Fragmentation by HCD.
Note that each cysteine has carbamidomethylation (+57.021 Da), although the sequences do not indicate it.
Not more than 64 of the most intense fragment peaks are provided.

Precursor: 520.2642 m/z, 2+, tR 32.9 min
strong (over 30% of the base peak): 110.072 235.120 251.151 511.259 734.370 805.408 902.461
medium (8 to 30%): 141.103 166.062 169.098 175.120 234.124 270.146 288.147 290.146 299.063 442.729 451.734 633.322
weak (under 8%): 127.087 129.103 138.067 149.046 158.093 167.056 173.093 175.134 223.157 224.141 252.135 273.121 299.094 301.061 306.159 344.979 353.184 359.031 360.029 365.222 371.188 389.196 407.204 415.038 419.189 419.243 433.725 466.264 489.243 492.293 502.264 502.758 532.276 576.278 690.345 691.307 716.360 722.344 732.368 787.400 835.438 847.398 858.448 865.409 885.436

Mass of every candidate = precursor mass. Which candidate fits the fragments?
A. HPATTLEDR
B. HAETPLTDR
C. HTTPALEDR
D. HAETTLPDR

(A)
Matches among the b and y ions: 13 for A, 5 for B, 7 for C and 5 for D.

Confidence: 0.99
Peak annotations: immonium H 110.07 | internal PA-CO 141.10 | y1-NH3 158.09 | internal PA 169.10 | internal AT 173.09 | y1 175.12 | b2 235.12 | internal PAT-H2O 252.14 | internal PAT 270.15 | y2-NH3 273.12 | b3-H2O 288.15 | y2 290.15 | b3 306.16 | b4-H2O 389.20 | b4 407.20 | y3 419.19 | y8-H2O++ 442.73 | y8++ 451.73 | precursor-H2O++ 511.26 | y4 532.28 | y5 633.32 | y6-H2O 716.36 | b7-H2O 732.37 | y6 734.37 | y7-H2O 787.40 | y7 805.41 | b8-H2O 847.40 | b8 865.41 | y8-NH3 885.44 | y8 902.46